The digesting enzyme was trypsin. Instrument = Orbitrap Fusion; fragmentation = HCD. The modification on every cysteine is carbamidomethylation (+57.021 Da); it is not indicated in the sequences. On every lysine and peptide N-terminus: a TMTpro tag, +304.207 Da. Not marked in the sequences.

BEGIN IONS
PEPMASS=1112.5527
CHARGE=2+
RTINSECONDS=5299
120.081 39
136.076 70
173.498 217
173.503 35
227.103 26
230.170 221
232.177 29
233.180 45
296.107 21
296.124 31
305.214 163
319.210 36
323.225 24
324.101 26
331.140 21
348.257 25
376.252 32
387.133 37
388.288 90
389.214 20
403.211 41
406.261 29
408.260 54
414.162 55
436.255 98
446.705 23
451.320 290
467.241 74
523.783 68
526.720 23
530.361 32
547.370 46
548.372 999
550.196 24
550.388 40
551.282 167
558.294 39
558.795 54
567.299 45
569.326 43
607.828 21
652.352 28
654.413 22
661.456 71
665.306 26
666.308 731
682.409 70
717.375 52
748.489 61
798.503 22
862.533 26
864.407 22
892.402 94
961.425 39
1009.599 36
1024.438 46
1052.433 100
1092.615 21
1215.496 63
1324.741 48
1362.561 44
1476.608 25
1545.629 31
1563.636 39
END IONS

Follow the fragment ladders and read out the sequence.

With a charge of 2+, the precursor at m/z 1112.5527 amounts to 2223.091 Da as a neutral molecule.

Start at 19.018 (water plus a proton) and follow the y series from the C-terminus:
y1 451.320: +432.302 = K(+304.21)
y2 548.372: +97.052 = P
y3 661.456: +113.084 = L/I
y4 748.489: +87.033 = S
y5 862.533: +114.044 = N
y6 1009.599: +147.066 = F
Remaining mass between the last y ion and MH+: 1214.50 = an open gap

From a start of one proton (1.007), the b ions read from the N-terminal end:
b1 436.255: +435.248 = M with the terminal +304.21
b2 551.282: +115.027 = D
b3 666.308: +115.026 = D
b5 892.402: +226.094 = tentatively E + P, order unknown
b6 1052.433: +160.031 = C(+57.02)
b7 1215.496: +163.063 = Y
b8 1362.561: +147.065 = F
b9 1476.608: +114.047 = N
b10 1563.636: +87.028 = S
Whole peptide (MH+, less water) minus the last b ion: 642.45 = an open gap

These steps get as far as MDD[226.094]CYFNSLPK, leaving the gaps open. L is written for L/I.

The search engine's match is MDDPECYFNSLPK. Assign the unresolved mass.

Gap 226.094 -> PE (226.095)
Peptide mass: 2223.084 Da (calculated).

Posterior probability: 99%
Interpreted peaks:
120.081  immonium F
136.076  immonium Y
227.103  int(PE)
296.107  int(CY-CO)
305.214  tag ion
324.101  int(CY)
387.133  int(PEC)
408.260  a1
436.255  b1
451.320  y1
530.361  y2-H2O
548.372  y2
550.196  int(PECY)
551.282  b2
661.456  y3
666.308  b3
748.489  y4
862.533  y5
864.407  a5
892.402  b5
1009.599  y6
1024.438  a6
1052.433  b6
1215.496  b7
1362.561  b8
1476.608  b9
1545.629  b10-H2O
1563.636  b10